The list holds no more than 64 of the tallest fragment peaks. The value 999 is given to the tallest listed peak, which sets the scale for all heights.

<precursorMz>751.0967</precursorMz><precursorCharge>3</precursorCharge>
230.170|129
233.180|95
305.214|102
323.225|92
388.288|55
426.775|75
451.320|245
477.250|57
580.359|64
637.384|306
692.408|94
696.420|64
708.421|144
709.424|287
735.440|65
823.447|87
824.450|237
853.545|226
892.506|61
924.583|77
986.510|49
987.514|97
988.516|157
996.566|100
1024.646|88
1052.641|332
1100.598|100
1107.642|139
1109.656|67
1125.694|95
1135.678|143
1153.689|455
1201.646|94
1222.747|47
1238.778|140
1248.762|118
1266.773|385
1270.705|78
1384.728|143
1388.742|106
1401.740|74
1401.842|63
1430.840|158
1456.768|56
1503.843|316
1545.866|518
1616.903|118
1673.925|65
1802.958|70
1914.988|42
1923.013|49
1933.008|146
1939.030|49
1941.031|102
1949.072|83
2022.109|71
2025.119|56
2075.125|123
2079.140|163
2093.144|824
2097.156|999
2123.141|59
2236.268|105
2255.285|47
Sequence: (+304.21)-K(+304.21)DAQTLYDAGEK(+304.21), probability 90%
Modifications: a TMTpro tag on the N-terminus, a TMTpro tag on K1 and a TMTpro tag on K12; Chemical formula: C81[13C]21H166N18[15N]6O31; Mass error: +0.2 ppm; Bonds covered: 7 of 11; From protein: Annexin A3 (Anxa3, P14669); Location: 178-189; Protein's organism: Rattus norvegicus; Order not fixed by the main ion series: K1-D2, A3-L6
Fragment assignments: 451.320 -> y1; 580.359 -> y2; 637.384 -> y3; 708.421 -> y4; 823.447 -> y5; 986.510 -> y6; 426.775 -> b2++; 305.214 -> cleaved tag

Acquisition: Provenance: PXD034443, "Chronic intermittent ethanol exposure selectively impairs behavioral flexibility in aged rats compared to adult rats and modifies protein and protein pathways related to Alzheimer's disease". The sample originates from Rattus norvegicus. Sample conditions: material: hippocampus; time: aged (70 weeks old at start); tmt mix: ethanol gavage and water gavage rats; fraction: 3. Protease for the digest: trypsin. Which instrument? Q Exactive HF.